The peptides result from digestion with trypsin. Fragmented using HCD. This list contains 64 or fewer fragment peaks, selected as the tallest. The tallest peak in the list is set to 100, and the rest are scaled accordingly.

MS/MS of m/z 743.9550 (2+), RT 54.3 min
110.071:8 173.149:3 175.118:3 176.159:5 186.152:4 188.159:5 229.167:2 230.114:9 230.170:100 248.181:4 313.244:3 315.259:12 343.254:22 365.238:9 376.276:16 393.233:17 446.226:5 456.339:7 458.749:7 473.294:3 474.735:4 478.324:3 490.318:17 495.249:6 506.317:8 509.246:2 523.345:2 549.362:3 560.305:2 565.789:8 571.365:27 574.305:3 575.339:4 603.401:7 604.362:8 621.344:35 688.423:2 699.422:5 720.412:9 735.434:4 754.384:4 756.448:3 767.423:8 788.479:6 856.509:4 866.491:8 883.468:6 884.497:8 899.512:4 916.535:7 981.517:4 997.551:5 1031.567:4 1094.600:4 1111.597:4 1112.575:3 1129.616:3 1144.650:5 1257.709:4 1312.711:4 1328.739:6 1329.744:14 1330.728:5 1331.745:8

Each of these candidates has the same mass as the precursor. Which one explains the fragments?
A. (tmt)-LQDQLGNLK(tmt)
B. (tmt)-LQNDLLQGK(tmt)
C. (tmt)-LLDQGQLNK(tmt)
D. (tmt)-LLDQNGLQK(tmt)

Result: C, (tmt)-LLDQGQLNK(tmt).

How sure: very high, 99%
Peak labels:
230.170	whole tag
571.365	b3
343.254	b1
490.318	y2
376.276	y1
315.259	a1
866.491	b6-H2O
884.497	b6
456.339	b2
916.535	y6
603.401	y3
788.479	y5
699.422	b4
1144.650	y8
1031.567	y7
1094.600	b8-NH3
735.434	p-NH3^2+
899.512	y6-NH3
856.509	a6
756.448	b5
473.294	y2-NH3